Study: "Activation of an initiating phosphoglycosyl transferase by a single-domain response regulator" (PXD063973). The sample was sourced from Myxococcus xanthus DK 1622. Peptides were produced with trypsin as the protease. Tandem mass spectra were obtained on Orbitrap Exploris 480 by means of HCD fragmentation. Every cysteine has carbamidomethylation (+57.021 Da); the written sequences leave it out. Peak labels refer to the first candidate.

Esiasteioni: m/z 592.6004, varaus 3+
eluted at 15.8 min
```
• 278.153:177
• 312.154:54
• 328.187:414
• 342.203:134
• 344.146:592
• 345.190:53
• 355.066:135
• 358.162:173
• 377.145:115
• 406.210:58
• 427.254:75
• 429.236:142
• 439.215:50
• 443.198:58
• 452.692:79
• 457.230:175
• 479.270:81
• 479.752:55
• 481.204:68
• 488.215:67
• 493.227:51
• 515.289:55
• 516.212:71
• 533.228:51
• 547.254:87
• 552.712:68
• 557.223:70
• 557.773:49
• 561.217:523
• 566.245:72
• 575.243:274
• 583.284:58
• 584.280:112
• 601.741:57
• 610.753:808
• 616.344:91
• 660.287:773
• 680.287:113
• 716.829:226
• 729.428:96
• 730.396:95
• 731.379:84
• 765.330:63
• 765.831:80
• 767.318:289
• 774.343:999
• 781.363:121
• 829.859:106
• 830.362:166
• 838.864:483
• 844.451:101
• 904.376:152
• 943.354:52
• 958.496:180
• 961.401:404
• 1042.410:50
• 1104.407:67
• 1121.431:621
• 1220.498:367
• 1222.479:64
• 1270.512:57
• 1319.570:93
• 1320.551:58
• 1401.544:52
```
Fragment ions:
* 278.153 = y2
* 406.210 = y4
* 566.245 = y5
* 680.287 = y6
* 767.318 = y7
* 904.376 = y8
* 452.692 = y8(2+)
* 961.401 = y9
* 481.204 = y9(2+)
* 1121.431 = y10
* 561.217 = y10(2+)
* 1220.498 = y11
* 610.753 = y11(2+)
* 1319.570 = y12
* 660.287 = y12(2+)
* 716.829 = y13(2+)
* 774.343 = y14(2+)
* 838.864 = y15(2+)
* 344.146 = b3
* 457.230 = b4
* 1104.407 = y10-NH3
* 601.741 = y11-H2O(2+)
* 765.330 = y14-H2O(2+)
* 765.831 = y14-NH3(2+)
* 829.859 = y15-H2O(2+)
* 439.215 = b4-H2O
* 429.236 = a4
* 328.187 = internal DIV
* 358.162 = internal EDI
* 427.254 = internal DIVV
* 830.362 = y15-H2O(2+) M+1
Proposed peptide: VEDIVVCGHSNCGAMK
Confidence in the match: very strong, 99%
Modifications: only the fixed ones; Theoretical neutral mass: 1774.7801 Da; Precursor error: -0.4 ppm; Share of listed intensity explained: 75%; Bond coverage: 13 of 15; Precursor neutral mass: 1774.779 Da; Peptide ends: one end was not made by the enzyme; Stretches of unproven order: G13-A14, M15-K16